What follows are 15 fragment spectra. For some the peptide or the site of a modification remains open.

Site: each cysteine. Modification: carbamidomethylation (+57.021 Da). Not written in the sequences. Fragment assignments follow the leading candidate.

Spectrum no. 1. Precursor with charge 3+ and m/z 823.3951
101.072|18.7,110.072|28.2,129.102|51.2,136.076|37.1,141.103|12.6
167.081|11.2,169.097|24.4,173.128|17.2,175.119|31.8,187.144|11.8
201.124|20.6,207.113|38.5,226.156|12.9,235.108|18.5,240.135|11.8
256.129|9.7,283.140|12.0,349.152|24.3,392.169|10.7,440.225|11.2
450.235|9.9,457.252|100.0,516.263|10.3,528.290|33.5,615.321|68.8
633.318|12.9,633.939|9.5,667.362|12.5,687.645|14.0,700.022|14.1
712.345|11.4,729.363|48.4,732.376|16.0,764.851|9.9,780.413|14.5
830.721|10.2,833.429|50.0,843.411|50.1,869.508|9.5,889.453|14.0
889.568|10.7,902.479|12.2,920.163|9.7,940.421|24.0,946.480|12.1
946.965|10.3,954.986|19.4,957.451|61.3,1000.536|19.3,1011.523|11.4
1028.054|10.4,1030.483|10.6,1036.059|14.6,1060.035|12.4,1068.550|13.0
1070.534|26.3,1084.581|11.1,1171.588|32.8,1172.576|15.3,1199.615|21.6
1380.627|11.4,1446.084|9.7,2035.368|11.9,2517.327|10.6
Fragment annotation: 175.119 -> y1 | 457.252 -> y4 | 528.290 -> y5 | 615.321 -> y6 | 729.363 -> y7 | 843.411 -> y8 | 957.451 -> y9 | 1070.534 -> y10 | 1171.588 -> y11 | 235.108 -> b2 | 349.152 -> b3 | 732.376 -> b6 | 833.429 -> b7 | 440.225 -> y4-NH3 | 712.345 -> y7-NH3 | 940.421 -> y9-NH3 | 954.986 -> y18-H3PO4^2 | 1011.523 -> y19-H3PO4^2 | 1068.550 -> y20-H3PO4^2 | 1199.615 -> b11-H3PO4 | 1380.627 -> b12-H2O | 207.113 -> a2 | 141.103 -> internal AP-CO | 169.097 -> internal AP | 173.128 -> internal TV-CO | 201.124 -> internal TV | 240.135 -> internal APA | 256.129 -> internal SAP | 283.140 -> internal PAN | 136.076 -> imm. Y | 1172.576 -> y11+i
Candidate: AYNLNRTPS[Phospho]TVTLNNNSAPANR [0.55]; else AYNLNRTPST[Phospho]VTLNNNSAPANR [0.35]
Species: Homo sapiens

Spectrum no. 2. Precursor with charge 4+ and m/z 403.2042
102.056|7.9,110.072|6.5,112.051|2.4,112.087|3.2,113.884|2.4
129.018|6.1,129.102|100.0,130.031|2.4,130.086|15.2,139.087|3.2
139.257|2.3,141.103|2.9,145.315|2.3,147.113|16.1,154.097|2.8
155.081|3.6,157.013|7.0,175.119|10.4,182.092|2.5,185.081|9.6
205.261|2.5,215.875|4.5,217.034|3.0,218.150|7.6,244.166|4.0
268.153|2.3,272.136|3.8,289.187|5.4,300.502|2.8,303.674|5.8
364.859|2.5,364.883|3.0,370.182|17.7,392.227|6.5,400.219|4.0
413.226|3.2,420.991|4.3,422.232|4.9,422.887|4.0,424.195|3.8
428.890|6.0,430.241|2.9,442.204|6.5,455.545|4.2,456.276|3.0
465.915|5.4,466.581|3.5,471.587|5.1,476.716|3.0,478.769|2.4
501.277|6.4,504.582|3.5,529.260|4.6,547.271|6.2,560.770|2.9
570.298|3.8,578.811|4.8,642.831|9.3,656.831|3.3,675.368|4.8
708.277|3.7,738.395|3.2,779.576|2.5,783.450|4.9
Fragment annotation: 147.113 -> y1 | 218.150 -> y2 | 289.187 -> y3 | 547.271 -> y5 | 675.368 -> y6 | 422.232 -> y8^2 | 129.102 -> y1-H2O | 130.086 -> y1-NH3 | 400.219 -> y4-H2O | 529.260 -> y5-H2O | 413.226 -> y8-H2O^2 | 642.831 -> y12-H3PO4^2 | 501.277 -> internal KESR | 102.056 -> imm. E | 112.087 -> imm. R-NH3
Candidate: VKESRS[Phospho]PAKEEAAK [0.80]; else VKES[Phospho]RSPAKEEAAK [0.20]
Species: Homo sapiens

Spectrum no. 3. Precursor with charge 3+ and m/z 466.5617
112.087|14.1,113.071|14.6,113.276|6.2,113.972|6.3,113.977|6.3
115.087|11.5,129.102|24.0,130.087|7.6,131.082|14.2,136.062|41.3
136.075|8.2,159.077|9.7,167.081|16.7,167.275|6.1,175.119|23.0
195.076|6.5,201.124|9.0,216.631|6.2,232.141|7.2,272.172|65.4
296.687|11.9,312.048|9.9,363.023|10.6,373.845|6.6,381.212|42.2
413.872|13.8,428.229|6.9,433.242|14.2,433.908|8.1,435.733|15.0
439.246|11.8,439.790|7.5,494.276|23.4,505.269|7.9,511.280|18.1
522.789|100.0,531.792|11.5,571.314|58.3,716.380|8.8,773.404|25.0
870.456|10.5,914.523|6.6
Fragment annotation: nothing assigned
Candidate: no peptide assigned

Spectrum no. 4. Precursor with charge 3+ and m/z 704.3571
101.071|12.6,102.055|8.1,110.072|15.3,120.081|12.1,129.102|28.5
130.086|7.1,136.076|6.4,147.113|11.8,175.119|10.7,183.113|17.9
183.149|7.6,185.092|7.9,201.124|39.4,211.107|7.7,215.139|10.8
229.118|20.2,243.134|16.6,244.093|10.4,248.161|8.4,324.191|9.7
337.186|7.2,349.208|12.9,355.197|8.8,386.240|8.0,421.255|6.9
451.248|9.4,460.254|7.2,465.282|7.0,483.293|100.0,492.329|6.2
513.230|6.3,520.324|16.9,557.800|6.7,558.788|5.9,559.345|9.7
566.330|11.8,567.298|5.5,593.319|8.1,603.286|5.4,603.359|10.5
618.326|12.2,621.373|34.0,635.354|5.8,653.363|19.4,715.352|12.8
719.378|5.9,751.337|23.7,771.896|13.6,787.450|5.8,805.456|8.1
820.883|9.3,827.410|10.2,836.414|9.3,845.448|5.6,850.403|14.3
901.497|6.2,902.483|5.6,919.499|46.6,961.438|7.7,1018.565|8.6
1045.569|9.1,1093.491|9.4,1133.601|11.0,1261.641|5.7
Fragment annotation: 147.113 -> y1 | 386.240 -> y4 | 483.293 -> y5 | 751.337 -> y7 | 850.403 -> y8 | 1093.491 -> y10 | 421.255 -> b4 | 520.324 -> b5 | 621.373 -> b6 | 805.456 -> b8 | 919.499 -> b9 | 460.254 -> b9^2 | 1018.565 -> b10 | 1133.601 -> b11 | 567.298 -> b11^2 | 129.102 -> y1-H2O | 130.086 -> y1-NH3 | 201.124 -> y2-NH3 | 566.330 -> y6-H3PO4 | 653.363 -> y7-H3PO4 | 961.438 -> y9-NH3 | 603.359 -> b6-H2O | 787.450 -> b8-H2O | 901.497 -> b9-H2O | 451.248 -> b9-H2O^2 | 558.788 -> b11-NH3^2 | 492.329 -> a5 | 185.092 -> internal PS | 244.093 -> internal DQ | 337.186 -> internal PPAA | 513.230 -> internal PSNVD | 101.071 -> imm. Q | 110.072 -> imm. H
Candidate: LGLHVTPSNVDQVST[Phospho]PPAAK [0.90]; else LGLHVTPSNVDQVS[Phospho]TPPAAK [0.10]
Calculated mass: 2110.0460 Da | Species: Homo sapiens

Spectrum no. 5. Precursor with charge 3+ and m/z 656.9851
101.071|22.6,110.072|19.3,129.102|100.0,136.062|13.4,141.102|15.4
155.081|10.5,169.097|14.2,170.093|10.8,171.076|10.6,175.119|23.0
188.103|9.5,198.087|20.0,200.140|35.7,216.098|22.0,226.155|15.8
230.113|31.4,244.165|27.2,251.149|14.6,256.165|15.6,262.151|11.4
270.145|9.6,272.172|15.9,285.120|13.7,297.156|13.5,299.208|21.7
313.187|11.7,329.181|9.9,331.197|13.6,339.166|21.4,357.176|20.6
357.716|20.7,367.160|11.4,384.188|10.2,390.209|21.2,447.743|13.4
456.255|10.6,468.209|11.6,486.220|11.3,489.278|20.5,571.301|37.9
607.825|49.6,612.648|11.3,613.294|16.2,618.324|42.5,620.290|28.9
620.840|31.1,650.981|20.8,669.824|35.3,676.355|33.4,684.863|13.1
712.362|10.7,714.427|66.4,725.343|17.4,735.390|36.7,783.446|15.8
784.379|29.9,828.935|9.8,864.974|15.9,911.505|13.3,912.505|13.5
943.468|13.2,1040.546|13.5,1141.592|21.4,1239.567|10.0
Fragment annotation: 175.119 -> y1 | 262.151 -> y2 | 390.209 -> y3 | 489.278 -> y4 | 714.427 -> y6 | 357.716 -> y6^2 | 1239.567 -> y10 | 620.290 -> y10^2 | 669.824 -> y11^2 | 784.379 -> y13^2 | 216.098 -> b2 | 783.446 -> y7-H3PO4 | 911.505 -> y8-H3PO4 | 456.255 -> y8-H3PO4^2 | 1040.546 -> y9-H3PO4 | 1141.592 -> y10-H3PO4 | 571.301 -> y10-H3PO4^2 | 620.840 -> y11-H3PO4^2 | 684.863 -> y12-H3PO4^2 | 725.343 -> y12-NH3^2 | 735.390 -> y13-H3PO4^2 | 198.087 -> b2-H2O | 285.120 -> b3-H2O | 384.188 -> b4-H2O | 486.220 -> b5-NH3 | 613.294 -> b6-H2O | 712.362 -> b7-H2O | 101.071 -> a1 | 188.103 -> a2 | 650.981 -> parent-H2O^3 | 226.155 -> internal PK | 230.113 -> internal TQ | 329.181 -> internal VTQ | 912.505 -> y8-H3PO4+i
Candidate: QSSVTQVTEQS[Phospho]PKVQSR [0.99]
Calculated mass: 1967.9313 Da | Species: Homo sapiens

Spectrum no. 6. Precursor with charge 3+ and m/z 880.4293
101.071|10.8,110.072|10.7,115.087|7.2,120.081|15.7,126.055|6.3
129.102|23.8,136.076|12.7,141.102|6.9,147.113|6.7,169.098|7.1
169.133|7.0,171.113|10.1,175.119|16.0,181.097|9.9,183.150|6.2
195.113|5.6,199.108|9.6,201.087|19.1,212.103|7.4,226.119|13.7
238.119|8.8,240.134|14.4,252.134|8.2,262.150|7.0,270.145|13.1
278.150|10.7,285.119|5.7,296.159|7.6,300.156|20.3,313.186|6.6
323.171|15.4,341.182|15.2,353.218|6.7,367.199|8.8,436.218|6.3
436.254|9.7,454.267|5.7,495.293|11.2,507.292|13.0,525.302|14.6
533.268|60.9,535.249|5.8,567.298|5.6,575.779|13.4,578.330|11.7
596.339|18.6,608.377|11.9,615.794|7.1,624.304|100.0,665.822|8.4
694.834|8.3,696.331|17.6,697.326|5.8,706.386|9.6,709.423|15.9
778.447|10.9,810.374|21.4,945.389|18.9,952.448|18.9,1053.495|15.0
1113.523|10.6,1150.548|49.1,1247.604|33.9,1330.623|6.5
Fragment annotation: 175.119 -> y1 | 262.150 -> y2 | 436.218 -> y4 | 533.268 -> y5 | 696.331 -> y6 | 810.374 -> y7 | 952.448 -> y9 | 1053.495 -> y10 | 1150.548 -> y11 | 575.779 -> y11^2 | 1247.604 -> y12 | 624.304 -> y12^2 | 199.108 -> b2 | 270.145 -> b3 | 341.182 -> b4 | 454.267 -> b5 | 525.302 -> b6 | 596.339 -> b7 | 709.423 -> b8 | 615.794 -> y12-NH3^2 | 665.822 -> y13-H3PO4^2 | 181.097 -> b2-H2O | 252.134 -> b3-H2O | 323.171 -> b4-H2O | 436.254 -> b5-H2O | 507.292 -> b6-H2O | 578.330 -> b7-H2O | 778.447 -> b9-H2O | 171.113 -> a2 | 313.186 -> a4 | 141.102 -> internal PA-CO | 169.098 -> internal PA | 195.113 -> internal PP | 240.134 -> internal PAA | 278.150 -> internal PPT-H2O | 296.159 -> internal PPT | 353.218 -> internal PAAL | 367.199 -> internal PPTA | 495.293 -> internal PAALAA | 136.076 -> imm. Y | 697.326 -> y6+i
Candidate: TPAALAALSLTGSGT[Phospho]PPTAANYPSSSR [0.50]; else TPAALAALSLTGS[Phospho]GTPPTAANYPSSSR [0.15]; else TPAALAALS[Phospho]LTGSGTPPTAANYPSSSR [0.15]; else TPAALAALSLT[Phospho]GSGTPPTAANYPSSSR [0.15]
Species: Homo sapiens

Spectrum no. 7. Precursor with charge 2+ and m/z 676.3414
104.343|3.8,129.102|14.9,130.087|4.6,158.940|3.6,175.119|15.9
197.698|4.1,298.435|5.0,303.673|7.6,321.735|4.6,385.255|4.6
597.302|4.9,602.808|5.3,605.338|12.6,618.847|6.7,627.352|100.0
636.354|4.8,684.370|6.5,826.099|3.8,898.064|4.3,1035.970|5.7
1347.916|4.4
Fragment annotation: nothing assigned
Candidate: not identified

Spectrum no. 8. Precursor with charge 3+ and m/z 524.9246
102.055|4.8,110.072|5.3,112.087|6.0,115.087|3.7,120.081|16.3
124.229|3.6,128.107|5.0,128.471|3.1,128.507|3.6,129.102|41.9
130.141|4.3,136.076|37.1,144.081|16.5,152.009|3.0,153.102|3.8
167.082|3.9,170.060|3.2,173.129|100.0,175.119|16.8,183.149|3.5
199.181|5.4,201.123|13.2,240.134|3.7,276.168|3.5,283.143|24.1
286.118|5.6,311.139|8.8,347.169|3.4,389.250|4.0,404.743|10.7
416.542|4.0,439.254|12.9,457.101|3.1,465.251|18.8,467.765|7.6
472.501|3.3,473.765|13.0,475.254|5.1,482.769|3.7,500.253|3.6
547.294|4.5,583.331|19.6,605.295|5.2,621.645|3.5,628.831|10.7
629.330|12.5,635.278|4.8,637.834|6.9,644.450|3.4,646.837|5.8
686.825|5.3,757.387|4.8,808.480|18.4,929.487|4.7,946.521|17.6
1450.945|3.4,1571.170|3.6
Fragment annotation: 175.119 -> y1 | 276.168 -> y2 | 389.250 -> y3 | 583.331 -> y5 | 808.480 -> y7 | 404.743 -> y7^2 | 605.295 -> y10^2 | 686.825 -> y11^2 | 201.123 -> b2 | 439.254 -> y8-H3PO4^2 | 482.769 -> y9-H3PO4^2 | 637.834 -> y11-H3PO4^2 | 173.129 -> a2 | 283.143 -> internal YF-CO | 311.139 -> internal YF | 110.072 -> imm. H | 112.087 -> imm. R-NH3 | 120.081 -> imm. F | 136.076 -> imm. Y
Candidate: SIYFSS[Phospho]PKGHLTR [0.98]
Calculated mass: 1571.7497 Da | Species: Homo sapiens

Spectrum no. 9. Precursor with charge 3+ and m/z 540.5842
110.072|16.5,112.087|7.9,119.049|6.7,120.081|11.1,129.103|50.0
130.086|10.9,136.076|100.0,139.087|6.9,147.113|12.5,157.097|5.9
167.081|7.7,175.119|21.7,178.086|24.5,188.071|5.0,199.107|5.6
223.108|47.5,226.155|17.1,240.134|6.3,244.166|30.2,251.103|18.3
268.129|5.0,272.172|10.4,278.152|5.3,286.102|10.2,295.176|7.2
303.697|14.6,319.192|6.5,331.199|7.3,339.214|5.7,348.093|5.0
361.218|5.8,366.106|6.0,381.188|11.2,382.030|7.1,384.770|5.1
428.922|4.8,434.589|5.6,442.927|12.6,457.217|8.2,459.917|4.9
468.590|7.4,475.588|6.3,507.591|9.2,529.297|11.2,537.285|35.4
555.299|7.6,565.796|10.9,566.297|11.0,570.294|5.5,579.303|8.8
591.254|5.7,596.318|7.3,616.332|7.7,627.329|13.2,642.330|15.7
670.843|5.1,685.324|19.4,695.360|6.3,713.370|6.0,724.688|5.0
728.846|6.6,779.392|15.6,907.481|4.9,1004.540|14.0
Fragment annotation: 147.113 -> y1 | 244.166 -> y2 | 331.199 -> y3 | 529.297 -> y5 | 616.332 -> y6 | 779.392 -> y7 | 907.481 -> y8 | 1004.540 -> y9 | 685.324 -> y12^2 | 457.217 -> y12^3 | 728.846 -> y13^2 | 251.103 -> b2 | 129.103 -> y1-H2O | 130.086 -> y1-NH3 | 226.155 -> y2-H2O | 157.097 -> y3-H2O^2 | 537.285 -> y10-H3PO4^2 | 223.108 -> a2 | 199.107 -> internal PT | 348.093 -> internal PTS[Phospho]-H2O | 366.106 -> internal PTS[Phospho] | 591.254 -> internal PTS[Phospho]PK | 136.076 -> imm. Y
Candidate: YSPTS[Phospho]PKYSPTSPK [0.95]
Calculated mass: 1618.7280 Da | Species: Homo sapiens

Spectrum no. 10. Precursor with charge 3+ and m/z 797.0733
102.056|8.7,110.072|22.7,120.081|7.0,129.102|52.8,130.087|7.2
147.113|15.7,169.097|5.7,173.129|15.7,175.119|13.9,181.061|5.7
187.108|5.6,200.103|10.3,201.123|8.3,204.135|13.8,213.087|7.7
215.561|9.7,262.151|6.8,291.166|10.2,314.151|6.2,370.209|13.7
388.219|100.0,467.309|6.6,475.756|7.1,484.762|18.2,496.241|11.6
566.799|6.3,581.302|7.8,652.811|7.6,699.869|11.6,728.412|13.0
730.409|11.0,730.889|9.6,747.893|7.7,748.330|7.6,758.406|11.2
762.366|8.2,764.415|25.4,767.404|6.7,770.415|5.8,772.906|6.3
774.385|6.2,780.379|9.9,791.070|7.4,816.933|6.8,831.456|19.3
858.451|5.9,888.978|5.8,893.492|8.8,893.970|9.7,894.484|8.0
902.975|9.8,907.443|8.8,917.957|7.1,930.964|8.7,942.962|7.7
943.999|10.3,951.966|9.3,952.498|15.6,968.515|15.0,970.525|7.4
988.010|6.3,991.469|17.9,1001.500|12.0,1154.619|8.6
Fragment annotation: 147.113 -> y1 | 204.135 -> y2 | 291.166 -> y3 | 388.219 -> y4 | 730.409 -> y8 | 831.456 -> y9 | 968.515 -> y10 | 484.762 -> y10^2 | 1154.619 -> y12 | 699.869 -> y14^2 | 780.379 -> b7 | 991.469 -> b9 | 496.241 -> b9^2 | 951.966 -> b18^2 | 1001.500 -> b19^2 | 129.102 -> y1-H2O | 130.087 -> y1-NH3 | 187.108 -> y2-NH3 | 370.209 -> y4-H2O | 475.756 -> y10-H2O^2 | 747.893 -> y15-H2O^2 | 467.309 -> b4-H3PO4 | 762.366 -> b7-H2O | 893.492 -> b9-H3PO4 | 652.811 -> b12-H2O^2 | 730.889 -> b14-H3PO4^2 | 816.933 -> b16-H3PO4^2 | 907.443 -> b17-H2O^2 | 902.975 -> b18-H3PO4^2 | 942.962 -> b18-H2O^2 | 764.415 -> parent-H3PO4^3 | 791.070 -> parent-H2O^3 | 110.072 -> imm. H | 120.081 -> imm. F | 894.484 -> b9-H3PO4+i
Candidate: KRS[Phospho]IGASPNPFSVHTATAVPSGK [0.60]; else KRSIGAS[Phospho]PNPFSVHTATAVPSGK [0.35]
Species: Homo sapiens

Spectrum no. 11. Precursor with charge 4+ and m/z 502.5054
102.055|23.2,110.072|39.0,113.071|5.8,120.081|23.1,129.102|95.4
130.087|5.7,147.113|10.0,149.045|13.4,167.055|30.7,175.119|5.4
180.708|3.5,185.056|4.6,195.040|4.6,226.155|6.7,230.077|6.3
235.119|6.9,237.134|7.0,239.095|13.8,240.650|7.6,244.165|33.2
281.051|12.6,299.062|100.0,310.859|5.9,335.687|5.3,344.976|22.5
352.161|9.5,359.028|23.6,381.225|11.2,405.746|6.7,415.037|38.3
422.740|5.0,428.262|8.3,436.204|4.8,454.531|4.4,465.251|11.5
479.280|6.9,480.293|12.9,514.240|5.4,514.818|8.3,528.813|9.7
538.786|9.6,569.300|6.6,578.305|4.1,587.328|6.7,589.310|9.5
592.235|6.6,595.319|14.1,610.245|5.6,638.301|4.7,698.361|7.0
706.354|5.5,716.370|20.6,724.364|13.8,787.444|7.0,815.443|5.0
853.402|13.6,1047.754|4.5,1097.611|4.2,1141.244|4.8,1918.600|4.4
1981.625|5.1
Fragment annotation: 147.113 -> y1 | 244.165 -> y2 | 381.225 -> y3 | 480.293 -> y4 | 240.650 -> y4^2 | 595.319 -> y5 | 724.364 -> y6 | 853.402 -> y7 | 129.102 -> y1-H2O | 130.087 -> y1-NH3 | 226.155 -> y2-H2O | 706.354 -> y6-H2O | 405.746 -> b7-H3PO4^2 | 479.280 -> b8-H3PO4^2 | 528.813 -> b9-H3PO4^2 | 352.161 -> internal DVH | 102.055 -> imm. E | 110.072 -> imm. H | 120.081 -> imm. F
Candidate: LKETRIS[Phospho]FVEEDVHPK [0.55]; else LKET[Phospho]RISFVEEDVHPK [0.40]
Species: Homo sapiens

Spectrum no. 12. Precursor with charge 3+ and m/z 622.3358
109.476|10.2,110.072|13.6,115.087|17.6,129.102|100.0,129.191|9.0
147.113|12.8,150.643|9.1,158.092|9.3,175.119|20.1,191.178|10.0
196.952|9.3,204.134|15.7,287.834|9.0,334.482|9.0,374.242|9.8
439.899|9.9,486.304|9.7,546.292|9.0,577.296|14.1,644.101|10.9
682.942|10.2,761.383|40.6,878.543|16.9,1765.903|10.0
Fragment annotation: nothing assigned
Candidate: no confident match

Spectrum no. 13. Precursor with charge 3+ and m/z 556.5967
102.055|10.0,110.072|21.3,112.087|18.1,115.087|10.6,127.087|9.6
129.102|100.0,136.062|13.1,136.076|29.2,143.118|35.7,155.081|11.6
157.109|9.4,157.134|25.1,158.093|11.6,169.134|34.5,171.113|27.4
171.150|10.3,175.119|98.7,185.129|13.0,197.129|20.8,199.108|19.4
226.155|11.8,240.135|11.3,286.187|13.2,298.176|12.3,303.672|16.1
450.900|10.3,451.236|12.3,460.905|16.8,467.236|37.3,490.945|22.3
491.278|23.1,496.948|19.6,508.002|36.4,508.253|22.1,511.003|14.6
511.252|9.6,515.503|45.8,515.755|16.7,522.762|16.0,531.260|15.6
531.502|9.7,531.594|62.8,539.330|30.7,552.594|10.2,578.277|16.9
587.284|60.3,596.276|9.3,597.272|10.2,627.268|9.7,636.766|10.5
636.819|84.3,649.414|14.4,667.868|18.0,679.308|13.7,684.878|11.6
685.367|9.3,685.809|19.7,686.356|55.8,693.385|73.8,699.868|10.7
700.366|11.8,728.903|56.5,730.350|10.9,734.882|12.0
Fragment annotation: 175.119 -> y1 | 685.809 -> y12^2 | 199.108 -> b2 | 298.176 -> b3 | 157.109 -> y1-H2O | 158.093 -> y1-NH3 | 730.350 -> y7-H3PO4 | 522.762 -> y10-H3PO4^2 | 587.284 -> y11-H3PO4^2 | 627.268 -> y11-H2O^2 | 636.819 -> y12-H3PO4^2 | 686.356 -> y13-H3PO4^2 | 734.882 -> y14-H3PO4^2 | 171.113 -> a2 | 102.055 -> imm. E | 112.087 -> imm. R-NH3
Candidate: TPVVESARPNS[Phospho]TSSR [0.35]; else TPVVESARPNST[Phospho]SSR [0.35]; else TPVVESARPNSTS[Phospho]SR [0.10]; else TPVVESARPNSTSS[Phospho]R [0.10]
Species: Homo sapiens

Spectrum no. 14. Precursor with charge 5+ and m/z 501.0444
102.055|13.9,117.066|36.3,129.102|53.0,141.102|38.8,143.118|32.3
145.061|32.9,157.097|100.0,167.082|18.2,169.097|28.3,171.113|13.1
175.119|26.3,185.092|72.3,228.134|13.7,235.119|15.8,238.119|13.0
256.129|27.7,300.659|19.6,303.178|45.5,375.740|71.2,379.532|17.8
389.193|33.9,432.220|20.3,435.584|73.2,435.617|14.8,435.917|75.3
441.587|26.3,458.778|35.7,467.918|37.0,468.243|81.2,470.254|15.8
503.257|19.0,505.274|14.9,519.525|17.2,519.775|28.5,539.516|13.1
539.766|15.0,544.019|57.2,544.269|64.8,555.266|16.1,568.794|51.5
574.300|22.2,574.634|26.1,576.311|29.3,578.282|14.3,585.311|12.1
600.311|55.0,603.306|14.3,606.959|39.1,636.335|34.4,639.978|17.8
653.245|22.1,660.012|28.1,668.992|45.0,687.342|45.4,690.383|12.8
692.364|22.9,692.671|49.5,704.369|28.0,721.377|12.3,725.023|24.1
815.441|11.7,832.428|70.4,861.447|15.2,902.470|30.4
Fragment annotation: 175.119 -> y1 | 303.178 -> y2 | 432.220 -> y3 | 503.257 -> y4 | 600.311 -> y5 | 300.659 -> y5^2 | 687.342 -> y6 | 815.441 -> y7 | 902.470 -> y8 | 568.794 -> y10^2 | 379.532 -> y10^3 | 145.061 -> b2 | 603.306 -> y11-H2O^2 | 117.066 -> a2 | 238.119 -> internal PAS-H2O | 256.129 -> internal PAS | 102.055 -> imm. E
Candidate: GSPS[Phospho]PASVSSGRKSPHSKSPAEQR [0.35]; else GSPSPASVSSGRKS[Phospho]PHSKSPAEQR [0.30]; else GSPSPAS[Phospho]VSSGRKSPHSKSPAEQR [0.10]; else GS[Phospho]PSPASVSSGRKSPHSKSPAEQR [0.05]

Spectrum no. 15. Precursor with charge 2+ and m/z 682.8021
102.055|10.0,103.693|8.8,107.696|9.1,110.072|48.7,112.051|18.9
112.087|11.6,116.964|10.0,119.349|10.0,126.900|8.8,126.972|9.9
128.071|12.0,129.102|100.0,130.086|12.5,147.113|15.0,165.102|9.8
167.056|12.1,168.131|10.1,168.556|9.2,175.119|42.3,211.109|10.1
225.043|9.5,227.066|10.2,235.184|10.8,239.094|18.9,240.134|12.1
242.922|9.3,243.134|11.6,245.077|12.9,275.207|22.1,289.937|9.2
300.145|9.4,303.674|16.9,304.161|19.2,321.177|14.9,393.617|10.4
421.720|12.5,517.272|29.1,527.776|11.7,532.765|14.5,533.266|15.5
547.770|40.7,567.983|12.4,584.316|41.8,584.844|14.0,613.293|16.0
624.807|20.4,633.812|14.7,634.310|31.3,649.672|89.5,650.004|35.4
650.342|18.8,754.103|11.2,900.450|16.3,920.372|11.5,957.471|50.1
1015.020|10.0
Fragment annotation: nothing assigned
Candidate: no peptide assigned

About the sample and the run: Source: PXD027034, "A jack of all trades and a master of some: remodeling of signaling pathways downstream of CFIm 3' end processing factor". The biological source of the sample is Homo sapiens. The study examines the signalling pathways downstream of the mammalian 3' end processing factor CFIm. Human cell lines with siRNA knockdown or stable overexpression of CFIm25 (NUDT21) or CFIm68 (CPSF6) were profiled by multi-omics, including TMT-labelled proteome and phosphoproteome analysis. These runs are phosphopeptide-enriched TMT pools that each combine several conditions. Spectra from Q Exactive HF.